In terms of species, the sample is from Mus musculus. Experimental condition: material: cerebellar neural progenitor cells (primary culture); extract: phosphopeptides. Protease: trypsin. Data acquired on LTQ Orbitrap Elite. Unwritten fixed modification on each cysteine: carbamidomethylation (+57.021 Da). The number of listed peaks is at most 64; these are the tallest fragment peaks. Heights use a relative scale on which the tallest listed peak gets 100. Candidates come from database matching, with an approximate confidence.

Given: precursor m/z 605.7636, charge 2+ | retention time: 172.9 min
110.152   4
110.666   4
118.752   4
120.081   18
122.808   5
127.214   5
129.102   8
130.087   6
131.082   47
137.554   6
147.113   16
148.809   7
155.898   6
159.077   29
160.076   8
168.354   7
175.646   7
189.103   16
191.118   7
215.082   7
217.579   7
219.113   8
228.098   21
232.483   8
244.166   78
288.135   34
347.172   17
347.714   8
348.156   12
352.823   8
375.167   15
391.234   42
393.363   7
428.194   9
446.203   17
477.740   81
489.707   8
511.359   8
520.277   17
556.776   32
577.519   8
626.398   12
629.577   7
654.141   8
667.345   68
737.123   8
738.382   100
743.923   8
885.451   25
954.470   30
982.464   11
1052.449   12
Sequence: SAS(+79.97)FAFEFPK (confidence 0.99)
Formula: C55H76N11O18P | Calculated mass: 1209.5107 Da | Intensity explained: 73% | Bond coverage: 8 of 9 | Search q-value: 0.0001 | Protein match: Inactive tyrosine-protein kinase PRAG1 (Prag1, Q571I4) | Location: 669-678 | Organism: Mus musculus | Neutral mass: 1209.513 Da | Stretches of unproven order: S1-A2
Marked peaks:
110.152   4 unknown
110.666   4 unknown
118.752   4 unknown
120.081   18 Imm-F
122.808   5 unknown
127.214   5 unknown
129.102   8 y1-H2O
130.087   6 y1-NH3
131.082   47 a2
137.554   6 unknown
147.113   16 y1
148.809   7 unknown
155.898   6 unknown
159.077   29 b2
160.076   8 unknown
168.354   7 unknown
175.646   7 unknown
189.103   16 unknown
191.118   7 internal FA-CO
215.082   7 unknown
217.579   7 unknown
219.113   8 internal FA
228.098   21 b3-H3PO4
232.483   8 unknown
244.166   78 y2
288.135   34 unknown
347.172   17 unknown
347.714   8 unknown
348.156   12 internal AFE
352.823   8 unknown
375.167   15 b4-H3PO4
391.234   42 y3
393.363   7 unknown
428.194   9 unknown
446.203   17 b5-H3PO4
477.740   81 y8-H3PO4^2
489.707   8 unknown
511.359   8 unknown
520.277   17 y4
556.776   32 precursor-H3PO4^2
577.519   8 unknown
626.398   12 unknown
629.577   7 unknown
654.141   8 unknown
667.345   68 y5
737.123   8 unknown
738.382   100 y6
743.923   8 unknown
885.451   25 y7
954.470   30 y8-H3PO4
982.464   11 unknown
1052.449   12 y8